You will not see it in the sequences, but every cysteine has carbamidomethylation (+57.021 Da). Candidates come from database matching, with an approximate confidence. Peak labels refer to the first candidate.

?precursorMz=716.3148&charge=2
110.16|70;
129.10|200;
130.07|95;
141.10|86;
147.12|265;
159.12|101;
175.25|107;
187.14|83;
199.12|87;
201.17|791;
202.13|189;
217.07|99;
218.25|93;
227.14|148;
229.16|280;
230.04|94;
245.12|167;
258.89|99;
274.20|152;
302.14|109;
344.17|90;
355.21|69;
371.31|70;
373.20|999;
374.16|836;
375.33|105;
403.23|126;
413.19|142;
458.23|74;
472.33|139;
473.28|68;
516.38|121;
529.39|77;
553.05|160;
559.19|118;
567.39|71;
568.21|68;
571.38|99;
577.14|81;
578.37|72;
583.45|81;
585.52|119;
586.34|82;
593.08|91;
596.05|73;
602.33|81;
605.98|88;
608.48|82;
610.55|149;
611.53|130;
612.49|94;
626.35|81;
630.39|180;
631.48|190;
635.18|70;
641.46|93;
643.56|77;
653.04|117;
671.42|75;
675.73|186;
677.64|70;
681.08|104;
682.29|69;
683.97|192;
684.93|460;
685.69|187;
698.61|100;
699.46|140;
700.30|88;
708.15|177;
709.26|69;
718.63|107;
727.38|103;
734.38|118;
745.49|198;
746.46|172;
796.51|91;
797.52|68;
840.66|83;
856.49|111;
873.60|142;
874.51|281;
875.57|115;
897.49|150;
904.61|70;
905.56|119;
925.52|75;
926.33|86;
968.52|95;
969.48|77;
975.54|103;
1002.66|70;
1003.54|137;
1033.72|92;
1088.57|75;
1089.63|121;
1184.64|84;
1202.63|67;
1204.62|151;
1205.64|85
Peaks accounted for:
147.12 y1
373.20 y3
472.33 y4
630.39 y6
745.49 y7
1088.57 y10
602.33 y11^2+
229.16 b2
344.17 b3
458.23 b4
129.10 y1-18
355.21 y3-18
727.38 y7-18
201.17 a2
Suggested sequence: DLDNNDDASVPEK, 0.99
Molecular formula: C57H90N16O27 | Monoisotopic mass: 1430.6161 Da | Error: -0.8 ppm | Bonds covered: 8 of 12 | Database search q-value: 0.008 | From protein: ATP-dependent metallopeptidase HflB subfamily protein (TGME49_202630, S8F993) | Position in protein: 1144-1156 | Organism: Toxoplasma gondii | Precursor neutral mass: 1430.615 Da | Order taken from the database: D1-L2, N5-D6, A8-S9, P11-E12

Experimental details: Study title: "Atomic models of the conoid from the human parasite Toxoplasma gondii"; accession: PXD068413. The sample analysed here came from Toxoplasma gondii. Digested with trypsin. Mass spectrometer used: Orbitrap Eclipse. MS2 resolution: low (0.5 m/z tolerance).